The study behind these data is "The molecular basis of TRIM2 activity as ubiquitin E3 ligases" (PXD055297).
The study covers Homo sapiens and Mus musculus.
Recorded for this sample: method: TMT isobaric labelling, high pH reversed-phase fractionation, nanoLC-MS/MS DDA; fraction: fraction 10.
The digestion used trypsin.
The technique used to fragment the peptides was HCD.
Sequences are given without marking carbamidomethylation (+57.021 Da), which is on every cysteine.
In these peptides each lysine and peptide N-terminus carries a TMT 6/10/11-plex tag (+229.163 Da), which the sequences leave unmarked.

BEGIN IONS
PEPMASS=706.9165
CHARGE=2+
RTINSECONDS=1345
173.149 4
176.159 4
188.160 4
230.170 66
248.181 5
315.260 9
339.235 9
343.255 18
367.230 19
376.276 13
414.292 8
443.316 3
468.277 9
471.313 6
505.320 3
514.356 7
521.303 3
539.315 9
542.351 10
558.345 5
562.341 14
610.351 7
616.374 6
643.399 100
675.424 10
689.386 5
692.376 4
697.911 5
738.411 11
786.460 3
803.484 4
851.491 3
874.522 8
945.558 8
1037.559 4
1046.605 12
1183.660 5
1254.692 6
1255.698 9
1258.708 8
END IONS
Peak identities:
376.276  y1
505.320  y2
562.341  y3
675.424  y4
803.484  y5
874.522  y6
945.558  y7
1046.605  y8
367.230  b1
468.277  b2
539.315  b3
610.351  b4
738.411  b5
851.491  b6
1037.559  b8
786.460  y5-NH3
521.303  b3-H2O
339.235  a1
697.911  precursor-H2O++
230.170  whole tag
Peptide matches:
  HTAAQLGEK - 99%
Mods: only the fixed ones; Theoretical neutral mass: 1411.8189 Da; Precursor mass error: -0.3 ppm; Explained intensity: 49%; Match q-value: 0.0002; Observed mass: 1411.818 Da